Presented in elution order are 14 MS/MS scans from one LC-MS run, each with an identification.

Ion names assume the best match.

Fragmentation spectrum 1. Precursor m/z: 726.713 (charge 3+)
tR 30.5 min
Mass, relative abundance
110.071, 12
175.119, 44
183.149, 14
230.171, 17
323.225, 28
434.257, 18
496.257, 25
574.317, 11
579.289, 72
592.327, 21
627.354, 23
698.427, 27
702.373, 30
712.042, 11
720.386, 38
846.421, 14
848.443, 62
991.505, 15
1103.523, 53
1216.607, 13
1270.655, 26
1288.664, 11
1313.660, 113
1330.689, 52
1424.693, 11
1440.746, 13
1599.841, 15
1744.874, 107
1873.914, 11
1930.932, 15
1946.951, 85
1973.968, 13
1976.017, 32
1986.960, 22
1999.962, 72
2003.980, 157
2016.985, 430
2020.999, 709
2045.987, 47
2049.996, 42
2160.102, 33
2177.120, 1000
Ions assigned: 175.119 [y1+ +R]; 579.289 [y5+]; 991.505 [y8+ +QQR]; 496.257 [y8++]; 1330.689 [y11+ +PIE]; 1744.874 [y15+]; 434.257 [b1+ +[TMTpro]-E]; 592.327 [b3+ +GT]; 720.386 [b4+ +Q]; 848.443 [b5+ +Q]; 1599.841 [b11+]; 846.421 [y7-NH3+]; 1103.523 [y9-NH3+]; 1216.607 [y10-NH3+]; 1313.660 [y11-NH3+]; 1440.746 [y12-H2O+]; 574.317 [b3-H2O+]; 702.373 [b4-H2O+]
Sequence: [TMTpro]-EGTQQPIEQQRPSGYR
Confidence: 90%
Calculated mass: 2177.1150 Da; From protein: Immunoglobulin superfamily member 1 (Igsf1, Q925N6); Organism: Rattus norvegicus; Neutral mass: 2177.117 Da

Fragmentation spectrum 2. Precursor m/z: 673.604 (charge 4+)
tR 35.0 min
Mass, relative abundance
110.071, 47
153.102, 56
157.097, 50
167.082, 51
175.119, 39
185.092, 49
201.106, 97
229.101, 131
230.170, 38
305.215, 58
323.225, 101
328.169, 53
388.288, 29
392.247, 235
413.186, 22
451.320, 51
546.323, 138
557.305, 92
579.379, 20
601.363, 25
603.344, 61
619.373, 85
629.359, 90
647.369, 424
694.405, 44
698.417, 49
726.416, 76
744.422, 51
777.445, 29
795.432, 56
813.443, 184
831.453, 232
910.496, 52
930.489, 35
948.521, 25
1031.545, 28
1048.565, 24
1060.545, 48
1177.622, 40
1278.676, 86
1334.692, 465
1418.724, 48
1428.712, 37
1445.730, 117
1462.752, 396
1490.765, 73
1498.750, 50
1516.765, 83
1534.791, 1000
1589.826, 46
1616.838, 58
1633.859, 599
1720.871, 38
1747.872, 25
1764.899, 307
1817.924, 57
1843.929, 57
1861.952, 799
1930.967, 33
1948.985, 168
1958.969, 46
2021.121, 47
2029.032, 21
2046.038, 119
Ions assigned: 175.119 [y1+ +R]; 557.305 [y5+]; 1048.565 [y9+]; 1334.692 [y12+ +GTQ]; 1462.752 [y13+ +Q]; 392.247 [b1+ +[TMTpro]-S]; 546.323 [b3+ +PG]; 647.369 [b4+ +T]; 744.422 [b5+ +P]; 831.453 [b6+ +S]; 930.489 [y8-NH3+]; 1031.545 [y9-NH3+]; 1445.730 [y13-NH3+]; 1516.765 [y14-NH3+]; 1843.929 [y17-NH3+]; 1930.967 [y18-NH3+]; 629.359 [b4-H2O+]; 726.416 [b5-H2O+]; 813.443 [b6-H2O+]; 910.496 [b7-H2O+]; 1498.750 [b13-NH3+]; 619.373 [a4+]; 328.169 [internal PMV]; 413.186 [internal PSPM]; 110.071 [imm H]; 305.215 [intact tag]
Sequence: [TMTpro]-SPGTPSPMVAQGTQTPHRPSTPR
Confidence: 90%
Calculated mass: 2690.3883 Da; From protein: RCG25274, isoform CRA_a (Bsn, A6I338); Organism: Rattus norvegicus; Neutral mass: 2690.387 Da

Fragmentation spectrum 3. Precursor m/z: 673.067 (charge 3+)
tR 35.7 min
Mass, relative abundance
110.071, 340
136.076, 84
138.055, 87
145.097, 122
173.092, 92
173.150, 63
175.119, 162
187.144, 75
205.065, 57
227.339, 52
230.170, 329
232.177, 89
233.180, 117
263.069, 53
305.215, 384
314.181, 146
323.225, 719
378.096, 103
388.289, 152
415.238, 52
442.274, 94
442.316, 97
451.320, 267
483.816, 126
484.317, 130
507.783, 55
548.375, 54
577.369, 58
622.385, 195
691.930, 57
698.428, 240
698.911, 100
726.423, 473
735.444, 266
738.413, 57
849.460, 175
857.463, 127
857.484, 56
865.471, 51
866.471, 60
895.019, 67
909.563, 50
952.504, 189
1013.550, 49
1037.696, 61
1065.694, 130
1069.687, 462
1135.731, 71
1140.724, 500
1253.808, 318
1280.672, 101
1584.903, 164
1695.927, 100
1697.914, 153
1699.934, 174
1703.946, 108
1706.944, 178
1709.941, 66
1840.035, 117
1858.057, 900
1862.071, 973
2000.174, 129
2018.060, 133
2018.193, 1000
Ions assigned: 451.320 [y1+ +K[TMTpro]]; 622.385 [y3+ +GN]; 865.471 [y6+ +GAD]; 952.504 [y7+ +S]; 1280.672 [y11+]; 483.816 [b4++]; 1065.694 [b5+ +V]; 1037.696 [a5+]; 305.215 [intact tag]; 484.317 [b4++ 13C]
Sequence: [TMTpro]-K[TMTpro]ASAVSGADGNK[TMTpro]
Confidence: 90%
Calculated mass: 2016.1785 Da; From protein: O-phosphoseryl-tRNA(Sec) selenium transferase (Sepsecs, A6IJH3); Organism: Rattus norvegicus; Neutral mass: 2016.179 Da

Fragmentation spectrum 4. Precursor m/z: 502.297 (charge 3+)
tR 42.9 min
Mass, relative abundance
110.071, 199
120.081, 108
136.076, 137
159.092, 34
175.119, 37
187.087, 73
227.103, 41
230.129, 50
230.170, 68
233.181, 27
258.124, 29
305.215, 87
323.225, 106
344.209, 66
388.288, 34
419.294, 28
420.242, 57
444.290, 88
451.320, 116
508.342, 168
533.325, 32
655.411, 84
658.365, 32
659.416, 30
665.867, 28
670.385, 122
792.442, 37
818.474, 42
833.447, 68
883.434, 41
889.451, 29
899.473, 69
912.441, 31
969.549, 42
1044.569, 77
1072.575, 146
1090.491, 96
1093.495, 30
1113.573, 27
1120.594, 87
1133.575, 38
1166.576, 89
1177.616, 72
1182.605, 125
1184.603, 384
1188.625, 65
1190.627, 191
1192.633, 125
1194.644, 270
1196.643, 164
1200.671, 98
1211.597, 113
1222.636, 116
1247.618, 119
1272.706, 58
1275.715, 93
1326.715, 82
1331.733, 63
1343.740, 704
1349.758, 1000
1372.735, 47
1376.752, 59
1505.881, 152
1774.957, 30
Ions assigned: 451.320 [y1+ +K[TMTpro]]; 508.342 [y2+ +G]; 655.411 [y3+ +F]; 818.474 [y4+ +Y]; 1044.569 [y6+ +PE]; 344.209 [b3++ +[TMTpro]-RPE]; 670.385 [b3-NH3+]; 833.447 [b4-NH3+]; 659.416 [a3+]; 120.081 [imm F]; 136.076 [imm Y]; 305.215 [intact tag]
Sequence: [TMTpro]-RPEYFGK[TMTpro]
Confidence: 90%
Calculated mass: 1503.8695 Da; From protein: CCR4-NOT transcription complex, subunit 4 (Cnot4, A0ABZ3NNF0); Organism: Rattus norvegicus; Neutral mass: 1503.869 Da

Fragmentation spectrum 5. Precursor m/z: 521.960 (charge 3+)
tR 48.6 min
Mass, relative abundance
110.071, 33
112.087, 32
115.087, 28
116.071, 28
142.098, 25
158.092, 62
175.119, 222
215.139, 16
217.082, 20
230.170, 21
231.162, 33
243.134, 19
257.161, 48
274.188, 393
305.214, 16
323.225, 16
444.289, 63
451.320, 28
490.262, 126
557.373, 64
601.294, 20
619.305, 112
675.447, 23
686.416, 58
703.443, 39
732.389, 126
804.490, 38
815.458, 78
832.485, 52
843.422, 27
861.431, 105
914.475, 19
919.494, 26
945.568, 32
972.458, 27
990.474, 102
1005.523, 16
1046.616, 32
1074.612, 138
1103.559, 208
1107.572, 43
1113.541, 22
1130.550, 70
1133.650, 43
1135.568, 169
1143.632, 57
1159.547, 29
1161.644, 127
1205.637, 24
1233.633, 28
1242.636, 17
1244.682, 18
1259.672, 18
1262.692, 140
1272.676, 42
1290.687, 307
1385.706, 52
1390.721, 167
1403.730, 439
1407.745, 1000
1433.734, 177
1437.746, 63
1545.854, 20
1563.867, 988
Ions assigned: 175.119 [y1+ +R]; 274.188 [y2+ +V]; 490.262 [y4+ +SE]; 619.305 [y5+ +E]; 732.389 [y6+ +L]; 861.431 [y7+ +E]; 990.474 [y8+ +E]; 1103.559 [y9+ +I]; 231.162 [b1++ +[TMTpro]-R]; 703.443 [b3+ +IE]; 832.485 [b4+ +E]; 945.568 [b5+ +L]; 1074.612 [b6+ +E]; 1161.644 [b7+ +S]; 1290.687 [b8+ +E]; 158.092 [y1-NH3+]; 257.161 [y2-NH3+]; 601.294 [y5-H2O+]; 843.422 [y7-H2O+]; 972.458 [y8-H2O+]; 557.373 [b2-NH3+]; 686.416 [b3-NH3+]; 815.458 [b4-NH3+]; 1143.632 [b7-H2O+]; 1272.676 [b8-H2O+]; 675.447 [a3+]; 804.490 [a4+]; 1046.616 [a6+]; 1133.650 [a7+]; 1262.692 [a8+]; 1563.867 [p+]; 112.087 [imm R-NH3]; 305.214 [intact tag]
Sequence: [TMTpro]-RIEELESEVR
Confidence: 99%
Calculated mass: 1562.8589 Da; From protein: Homer protein homolog 2 (Homer2, O88801); Organism: Rattus norvegicus; Neutral mass: 1562.858 Da

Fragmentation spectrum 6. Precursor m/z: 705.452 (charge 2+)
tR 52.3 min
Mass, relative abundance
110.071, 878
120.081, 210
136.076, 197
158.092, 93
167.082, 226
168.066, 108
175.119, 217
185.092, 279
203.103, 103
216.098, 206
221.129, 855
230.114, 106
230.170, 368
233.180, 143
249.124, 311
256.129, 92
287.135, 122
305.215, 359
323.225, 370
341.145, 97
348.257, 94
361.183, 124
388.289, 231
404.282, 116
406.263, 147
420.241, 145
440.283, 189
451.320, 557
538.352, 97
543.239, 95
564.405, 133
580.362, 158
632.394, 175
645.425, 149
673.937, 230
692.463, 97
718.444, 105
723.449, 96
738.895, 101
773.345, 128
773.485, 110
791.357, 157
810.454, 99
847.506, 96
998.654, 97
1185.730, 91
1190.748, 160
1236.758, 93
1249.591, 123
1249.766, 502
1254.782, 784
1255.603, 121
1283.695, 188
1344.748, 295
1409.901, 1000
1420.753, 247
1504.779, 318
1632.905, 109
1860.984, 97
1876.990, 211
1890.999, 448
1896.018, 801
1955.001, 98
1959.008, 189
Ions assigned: 451.320 [y1+ +K[TMTpro]]; 564.405 [y2+ +I]; 692.463 [y3+ +Q]; 406.263 [b1+ +[TMTpro]-T]; 718.444 [b4+ +IAQ]; 1409.901 [p+]; 305.215 [intact tag]
Sequence: [TMTpro]-TIAQQIK[TMTpro]
Confidence: 85%
Could also be: something unlisted, probability 15%
Calculated mass: 1408.8899 Da; Neutral mass: 1408.889 Da

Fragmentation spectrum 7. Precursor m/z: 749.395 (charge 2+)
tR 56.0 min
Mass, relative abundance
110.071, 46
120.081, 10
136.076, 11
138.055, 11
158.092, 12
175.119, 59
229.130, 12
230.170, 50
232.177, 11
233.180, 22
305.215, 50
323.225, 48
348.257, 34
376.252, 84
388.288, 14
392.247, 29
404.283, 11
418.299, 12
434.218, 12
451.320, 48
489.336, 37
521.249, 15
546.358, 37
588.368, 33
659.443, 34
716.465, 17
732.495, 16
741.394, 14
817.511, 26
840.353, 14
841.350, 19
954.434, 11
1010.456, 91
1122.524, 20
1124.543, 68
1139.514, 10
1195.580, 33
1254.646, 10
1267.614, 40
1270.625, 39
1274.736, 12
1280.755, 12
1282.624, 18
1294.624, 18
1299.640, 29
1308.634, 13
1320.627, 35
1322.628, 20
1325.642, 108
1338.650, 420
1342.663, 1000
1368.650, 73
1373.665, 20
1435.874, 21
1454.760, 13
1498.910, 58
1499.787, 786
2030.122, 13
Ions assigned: 175.119 [y1+ +R]; 434.218 [y4+ +GMA]; 521.249 [y5+ +S]; 376.252 [b1+ +[TMTpro]-A]; 489.336 [b2+ +L]; 546.358 [b3+ +G]; 659.443 [b4+ +L]; 716.465 [b5+ +G]; 817.511 [b6+ +T]; 158.092 [y1-NH3+]; 229.130 [y2-NH3+]; 348.257 [a1+]; 305.215 [intact tag]
Sequence: [TMTpro]-ALGLGTC[Carbamidomethyl]SGMAR
Confidence: 90%
Calculated mass: 1496.7764 Da; From protein: Synaptic vesicle 2-related protein (Svop, Q9Z2I7); Organism: Rattus norvegicus; Neutral mass: 1496.775 Da

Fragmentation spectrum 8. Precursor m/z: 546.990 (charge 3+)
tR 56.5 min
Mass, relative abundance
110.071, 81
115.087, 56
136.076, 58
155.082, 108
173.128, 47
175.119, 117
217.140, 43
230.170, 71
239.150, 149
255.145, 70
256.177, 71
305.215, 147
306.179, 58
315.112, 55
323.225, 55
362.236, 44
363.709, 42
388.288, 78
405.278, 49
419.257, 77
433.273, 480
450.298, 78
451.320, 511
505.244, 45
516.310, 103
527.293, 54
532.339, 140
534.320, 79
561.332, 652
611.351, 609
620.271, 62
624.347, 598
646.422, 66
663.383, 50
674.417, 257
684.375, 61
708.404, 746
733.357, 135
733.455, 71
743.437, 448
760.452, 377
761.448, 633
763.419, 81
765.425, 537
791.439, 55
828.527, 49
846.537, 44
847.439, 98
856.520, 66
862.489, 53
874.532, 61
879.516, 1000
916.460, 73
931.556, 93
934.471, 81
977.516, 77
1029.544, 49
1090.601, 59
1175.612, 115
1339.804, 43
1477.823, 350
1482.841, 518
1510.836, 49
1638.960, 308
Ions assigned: 451.320 [y1+ +K[TMTpro]]; 611.351 [y2+ +C[Carbamidomethyl]]; 306.179 [y2++]; 708.404 [y3+ +P]; 765.425 [y4+ +G]; 433.273 [b1+ +[TMTpro]-Q]; 561.332 [b2+ +Q]; 674.417 [b3+ +L]; 761.448 [b4+ +S]; 874.532 [b5+ +I]; 931.556 [b6+ +G]; 743.437 [b4-H2O+]; 856.520 [b5-H2O+]; 405.278 [a1+]; 646.422 [a3+]; 733.455 [a4+]; 846.537 [a5+]; 1638.960 [p+]; 155.082 [internal GP]; 315.112 [internal GPC[Carbamidomethyl]]; 305.215 [intact tag]
Sequence: [TMTpro]-QQLSIGPC[Carbamidomethyl]K[TMTpro]
Confidence: 99%
Calculated mass: 1637.9420 Da; From protein: ArfGAP with GTPase domain, ankyrin repeat and PH domain 1 (Agap1, A0A8I6AWZ3); Organism: Rattus norvegicus; Neutral mass: 1637.948 Da

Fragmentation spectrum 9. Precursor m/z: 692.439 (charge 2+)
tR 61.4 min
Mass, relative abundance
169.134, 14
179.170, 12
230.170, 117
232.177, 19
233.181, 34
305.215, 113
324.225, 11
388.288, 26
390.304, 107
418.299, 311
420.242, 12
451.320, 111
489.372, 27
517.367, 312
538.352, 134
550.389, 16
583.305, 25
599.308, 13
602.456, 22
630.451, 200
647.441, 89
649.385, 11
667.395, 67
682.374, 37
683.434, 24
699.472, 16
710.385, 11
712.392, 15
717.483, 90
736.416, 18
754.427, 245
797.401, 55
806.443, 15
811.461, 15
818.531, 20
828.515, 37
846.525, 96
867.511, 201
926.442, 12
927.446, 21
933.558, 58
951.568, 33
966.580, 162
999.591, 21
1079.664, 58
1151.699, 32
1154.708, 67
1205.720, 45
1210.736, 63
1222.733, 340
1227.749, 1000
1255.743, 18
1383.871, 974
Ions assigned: 451.320 [y1+ +K[TMTpro]]; 538.352 [y2+ +S]; 667.395 [y3+ +E]; 754.427 [y4+ +S]; 867.511 [y5+ +I]; 966.580 [y6+ +V]; 418.299 [b1+ +[TMTpro]-L]; 517.367 [b2+ +V]; 630.451 [b3+ +I]; 717.483 [b4+ +S]; 846.525 [b5+ +E]; 933.558 [b6+ +S]; 649.385 [y3-H2O+]; 736.416 [y4-H2O+]; 699.472 [b4-H2O+]; 828.515 [b5-H2O+]; 390.304 [a1+]; 489.372 [a2+]; 602.456 [a3+]; 818.531 [a5+]; 683.434 [p-H2O++]; 1383.871 [p+]; 305.215 [intact tag]
Sequence: [TMTpro]-LVISESK[TMTpro]
Confidence: 99%
Calculated mass: 1382.8630 Da; Neutral mass: 1382.863 Da

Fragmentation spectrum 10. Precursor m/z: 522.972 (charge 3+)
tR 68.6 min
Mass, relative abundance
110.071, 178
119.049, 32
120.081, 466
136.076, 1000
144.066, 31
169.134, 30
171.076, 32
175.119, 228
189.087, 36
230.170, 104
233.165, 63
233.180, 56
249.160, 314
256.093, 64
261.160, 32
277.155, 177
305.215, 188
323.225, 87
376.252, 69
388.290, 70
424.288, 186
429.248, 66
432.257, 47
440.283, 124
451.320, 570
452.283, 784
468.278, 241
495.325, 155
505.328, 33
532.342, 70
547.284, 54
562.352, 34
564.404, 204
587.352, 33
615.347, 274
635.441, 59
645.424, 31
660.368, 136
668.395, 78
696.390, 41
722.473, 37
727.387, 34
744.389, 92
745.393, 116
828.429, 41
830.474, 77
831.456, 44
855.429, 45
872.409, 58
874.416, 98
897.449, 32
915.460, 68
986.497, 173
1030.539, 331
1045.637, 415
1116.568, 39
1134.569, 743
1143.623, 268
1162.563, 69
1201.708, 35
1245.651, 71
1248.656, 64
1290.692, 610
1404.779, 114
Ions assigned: 451.320 [y1+ +K[TMTpro]]; 564.404 [y2+ +L]; 635.441 [y3+ +A]; 722.473 [y4+ +S]; 468.278 [b1+ +[TMTpro]-Y]; 615.347 [b2+ +F]; 744.389 [b3+ +E]; 440.283 [a1+]; 587.352 [a2+]; 120.081 [imm F]; 136.076 [imm Y]; 305.215 [intact tag]
Sequence: [TMTpro]-YFETSALK[TMTpro]
Confidence: 99%
Calculated mass: 1565.8950 Da; From protein: Microtubule-associated protein 2 (Map2, P15146); Organism: Rattus norvegicus; Neutral mass: 1565.894 Da

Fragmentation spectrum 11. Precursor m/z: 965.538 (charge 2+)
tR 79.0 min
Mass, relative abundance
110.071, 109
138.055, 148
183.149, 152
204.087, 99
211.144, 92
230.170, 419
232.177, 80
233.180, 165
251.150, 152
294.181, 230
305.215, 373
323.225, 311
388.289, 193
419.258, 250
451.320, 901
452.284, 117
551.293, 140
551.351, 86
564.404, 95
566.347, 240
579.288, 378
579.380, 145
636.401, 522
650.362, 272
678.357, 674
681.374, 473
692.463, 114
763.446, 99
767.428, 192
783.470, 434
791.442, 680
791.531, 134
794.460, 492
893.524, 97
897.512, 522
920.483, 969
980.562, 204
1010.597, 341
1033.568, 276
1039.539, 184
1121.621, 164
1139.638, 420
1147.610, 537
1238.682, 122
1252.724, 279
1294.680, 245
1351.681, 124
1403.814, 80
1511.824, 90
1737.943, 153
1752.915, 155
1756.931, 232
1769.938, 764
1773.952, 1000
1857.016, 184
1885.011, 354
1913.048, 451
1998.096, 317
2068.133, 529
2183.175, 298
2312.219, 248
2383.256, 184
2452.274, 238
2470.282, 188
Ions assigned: 451.320 [y1+ +K[TMTpro]]; 579.380 [y2+ +Q]; 636.401 [y3+ +G]; 783.470 [y4+ +F]; 897.512 [y5+ +N]; 1010.597 [y6+ +L]; 1139.638 [y7+ +E]; 1252.724 [y8+ +I]; 1511.824 [y10+ +C[Carbamidomethyl]V]; 419.258 [b1+ +[TMTpro]-N]; 579.288 [b2+ +C[Carbamidomethyl]]; 678.357 [b3+ +V]; 791.442 [b4+ +I]; 920.483 [b5+ +E]; 1033.568 [b6+ +L]; 1147.610 [b7+ +N]; 1294.680 [b8+ +F]; 1121.621 [y7-H2O+]; 551.293 [a2+]; 650.362 [a3+]; 763.446 [a4+]; 305.215 [intact tag]
Sequence: [TMTpro]-NC[Carbamidomethyl]VIELNFGQK[TMTpro]
Confidence: 99%
Calculated mass: 1929.0639 Da; From protein: Heterogeneous nuclear ribonucleoprotein U-like protein 2 (Hnrnpul2, A6HZV0); Organism: Rattus norvegicus; Neutral mass: 1929.061 Da
Likely co-fragmented peptide: [TMTpro]-FVTDSNAVVQLK[TMTpro]/2 at m/z 965.07, with 551.351 [b2+]; 564.404 [y2+]; 692.463 [y3+]; 767.428 [b4+]; 791.531 [y4+]; 1039.539 [b7+]

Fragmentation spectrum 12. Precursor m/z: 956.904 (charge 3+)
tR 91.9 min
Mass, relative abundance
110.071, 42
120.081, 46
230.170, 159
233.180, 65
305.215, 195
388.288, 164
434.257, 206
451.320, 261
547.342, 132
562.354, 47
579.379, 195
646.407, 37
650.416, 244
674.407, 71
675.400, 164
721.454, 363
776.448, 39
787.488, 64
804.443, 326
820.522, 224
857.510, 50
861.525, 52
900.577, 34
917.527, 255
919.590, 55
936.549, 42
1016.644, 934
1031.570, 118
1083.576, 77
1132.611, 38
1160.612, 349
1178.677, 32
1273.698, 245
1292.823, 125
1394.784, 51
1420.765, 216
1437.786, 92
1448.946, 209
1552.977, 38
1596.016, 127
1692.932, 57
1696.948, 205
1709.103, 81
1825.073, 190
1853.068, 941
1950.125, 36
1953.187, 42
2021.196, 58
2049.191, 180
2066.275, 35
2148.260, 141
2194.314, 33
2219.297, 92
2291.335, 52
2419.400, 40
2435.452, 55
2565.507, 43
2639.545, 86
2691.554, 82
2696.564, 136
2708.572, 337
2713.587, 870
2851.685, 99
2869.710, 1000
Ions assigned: 451.320 [y1+ +K[TMTpro]]; 579.379 [y2+ +Q]; 650.416 [y3+ +A]; 721.454 [y4+ +A]; 820.522 [y5+ +V]; 919.590 [y6+ +V]; 1016.644 [y7+ +P]; 1448.946 [y8+ +K[TMTpro]]; 1596.016 [y9+ +F]; 1709.103 [y10+ +L]; 2194.314 [y14+]; 2435.452 [y16+ +LQ]; 434.257 [b1+ +[TMTpro]-E]; 547.342 [b2+ +L]; 675.400 [b3+ +Q]; 804.443 [b4+ +E]; 917.527 [b5+ +L]; 1031.570 [b6+ +N]; 1160.612 [b7+ +E]; 1273.698 [b8+ +L]; 1420.765 [b9+ +F]; 1853.068 [b10+ +K[TMTpro]]; 1950.125 [b11+ +P]; 2049.191 [b12+ +V]; 2148.260 [b13+ +V]; 2219.297 [b14+ +A]; 562.354 [y2-NH3+]; 776.448 [a4+]; 1132.611 [a7+]; 1825.073 [a10+]; 2021.196 [a12+]; 120.081 [imm F]; 305.215 [intact tag]
Sequence: [TMTpro]-ELQELNELFK[TMTpro]PVVAAQK[TMTpro]
Confidence: 99%
Calculated mass: 2867.6942 Da; From protein: Zinc finger CCCH domain-containing protein 15 (Zc3h15, Q6U6G5); Organism: Rattus norvegicus; Neutral mass: 2867.690 Da

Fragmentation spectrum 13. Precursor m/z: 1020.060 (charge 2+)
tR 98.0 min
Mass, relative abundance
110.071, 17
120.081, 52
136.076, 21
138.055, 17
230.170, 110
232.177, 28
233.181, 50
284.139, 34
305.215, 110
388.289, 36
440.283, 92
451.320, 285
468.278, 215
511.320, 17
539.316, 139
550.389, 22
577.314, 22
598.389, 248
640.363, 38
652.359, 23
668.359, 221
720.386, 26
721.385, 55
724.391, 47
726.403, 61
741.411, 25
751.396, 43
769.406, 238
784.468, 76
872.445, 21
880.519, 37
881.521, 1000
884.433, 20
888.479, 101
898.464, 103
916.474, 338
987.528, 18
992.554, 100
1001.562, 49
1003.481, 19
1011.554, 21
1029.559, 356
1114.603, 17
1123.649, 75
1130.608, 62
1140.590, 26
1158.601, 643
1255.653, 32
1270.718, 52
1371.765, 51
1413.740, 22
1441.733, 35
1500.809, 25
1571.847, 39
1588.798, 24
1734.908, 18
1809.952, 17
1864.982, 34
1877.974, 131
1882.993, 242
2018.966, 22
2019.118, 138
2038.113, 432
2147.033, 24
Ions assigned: 451.320 [y1+ +K[TMTpro]]; 598.389 [y2+ +F]; 784.468 [y3+ +W]; 881.521 [y4+ +P]; 1123.649 [y6+ +LE]; 1270.718 [y7+ +F]; 1371.765 [y8+ +T]; 1500.809 [y9+ +E]; 1571.847 [y10+ +A]; 468.278 [b1+ +[TMTpro]-Y]; 539.316 [b2+ +A]; 668.359 [b3+ +E]; 769.406 [b4+ +T]; 916.474 [b5+ +F]; 1029.559 [b6+ +L]; 1158.601 [b7+ +E]; 1255.653 [b8+ +P]; 1441.733 [b9+ +W]; 1588.798 [b10+ +F]; 992.554 [y5-H2O+]; 751.396 [b4-H2O+]; 898.464 [b5-H2O+]; 1140.590 [b7-H2O+]; 440.283 [a1+]; 511.320 [a2+]; 640.363 [a3+]; 741.411 [a4+]; 888.479 [a5+]; 1001.562 [a6+]; 1130.608 [a7+]; 1413.740 [a9+]; 1011.554 [p-NH3++]; 284.139 [internal PW]; 120.081 [imm F]; 136.076 [imm Y]; 305.215 [intact tag]
Sequence: [TMTpro]-YAETFLEPWFK[TMTpro]
Confidence: 99%
Calculated mass: 2038.1061 Da; Neutral mass: 2038.105 Da

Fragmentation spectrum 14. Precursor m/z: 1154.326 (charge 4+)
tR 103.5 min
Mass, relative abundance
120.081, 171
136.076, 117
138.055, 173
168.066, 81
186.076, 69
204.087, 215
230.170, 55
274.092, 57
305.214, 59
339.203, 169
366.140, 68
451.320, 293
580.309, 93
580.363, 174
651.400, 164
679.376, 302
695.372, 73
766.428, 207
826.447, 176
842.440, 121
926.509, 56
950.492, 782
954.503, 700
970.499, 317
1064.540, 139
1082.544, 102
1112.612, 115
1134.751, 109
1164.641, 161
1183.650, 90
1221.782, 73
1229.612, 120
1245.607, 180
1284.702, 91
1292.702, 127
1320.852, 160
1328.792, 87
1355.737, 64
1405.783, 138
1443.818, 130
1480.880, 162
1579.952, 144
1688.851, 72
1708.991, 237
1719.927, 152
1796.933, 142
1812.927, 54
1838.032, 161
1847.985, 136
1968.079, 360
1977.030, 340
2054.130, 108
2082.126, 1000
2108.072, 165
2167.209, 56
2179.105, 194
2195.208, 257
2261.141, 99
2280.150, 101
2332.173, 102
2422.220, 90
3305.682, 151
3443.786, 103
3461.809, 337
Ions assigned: 451.320 [y1+ +K[TMTpro]]; 580.363 [y2+ +E]; 651.400 [y3+ +A]; 766.428 [y4+ +D]; 1082.544 [y6+ +NW[Oxidation]]; 1245.607 [y7+ +Y]; 580.309 [b3+ +[TMTpro]-GSM]; 679.376 [b4+ +V]; 826.447 [b5+ +F]; 954.503 [b6+ +Q]; 1164.641 [b8+ +PL]; 1292.702 [b9+ +Q]; 1405.783 [b10+ +I]; 1796.933 [b13+ +NNY]; 950.492 [y5-H2O+]; 1064.540 [y6-H2O+]; 926.509 [a6+]; 339.203 [internal QPL]; 120.081 [imm F]; 136.076 [imm Y]; 305.214 [intact tag]
Sequence: [TMTpro]-GSMVFQPLQINNYQYAILGSDYSFTQVYNW[Oxidation]DAEK[TMTpro]
Confidence: 90%
Calculated mass: 4613.2710 Da; From protein: Leucine-rich glioma-inactivated protein 1 (Lgi1, Q8K4Y5); Organism: Rattus norvegicus; Neutral mass: 4613.275 Da

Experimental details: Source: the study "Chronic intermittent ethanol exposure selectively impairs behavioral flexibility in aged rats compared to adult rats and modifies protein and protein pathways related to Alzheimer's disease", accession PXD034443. The sample is from Rattus norvegicus. Sample details: material: hippocampus; time: young adult (8 weeks old at start); tmt mix: ethanol gavage and water gavage rats; fraction: 11. Protease: trypsin. Source instrument: Q Exactive HF.